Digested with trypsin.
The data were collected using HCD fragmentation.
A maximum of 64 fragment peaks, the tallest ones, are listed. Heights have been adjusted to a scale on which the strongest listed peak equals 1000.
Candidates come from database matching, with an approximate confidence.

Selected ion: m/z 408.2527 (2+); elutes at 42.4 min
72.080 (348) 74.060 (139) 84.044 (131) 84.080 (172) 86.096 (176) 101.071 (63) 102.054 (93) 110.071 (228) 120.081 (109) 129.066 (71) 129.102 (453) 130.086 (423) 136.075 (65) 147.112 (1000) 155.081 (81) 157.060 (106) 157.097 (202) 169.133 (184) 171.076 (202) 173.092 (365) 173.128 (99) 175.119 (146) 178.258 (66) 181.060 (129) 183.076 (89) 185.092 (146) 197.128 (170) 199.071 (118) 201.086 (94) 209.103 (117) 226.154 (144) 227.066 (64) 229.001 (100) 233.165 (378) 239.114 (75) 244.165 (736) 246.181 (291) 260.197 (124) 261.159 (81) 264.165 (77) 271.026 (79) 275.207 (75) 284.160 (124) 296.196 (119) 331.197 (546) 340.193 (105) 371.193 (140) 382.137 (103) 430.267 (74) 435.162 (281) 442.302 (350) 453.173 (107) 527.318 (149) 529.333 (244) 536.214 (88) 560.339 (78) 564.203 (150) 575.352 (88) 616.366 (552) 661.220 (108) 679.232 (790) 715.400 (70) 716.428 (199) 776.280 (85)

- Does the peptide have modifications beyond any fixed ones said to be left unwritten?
  No, none.

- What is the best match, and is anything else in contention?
  VGVDAVKK (prob. 0.99)

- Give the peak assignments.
  147.112 (y1); 275.207 (y2); 560.339 (y5); 716.428 (y7); 157.097 (b2); 371.193 (b4); 130.086 (y1-NH3); 129.102 (a2); 72.080 (imm(V)); 84.080 (imm(K-NH3))

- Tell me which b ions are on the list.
  b2 and b4.

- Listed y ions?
  y1, y2, y5 and y7.

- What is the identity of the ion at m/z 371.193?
  The peak at m/z 371.193 comes from b4, that is, the first 4 residues (VGVD), charge 1+.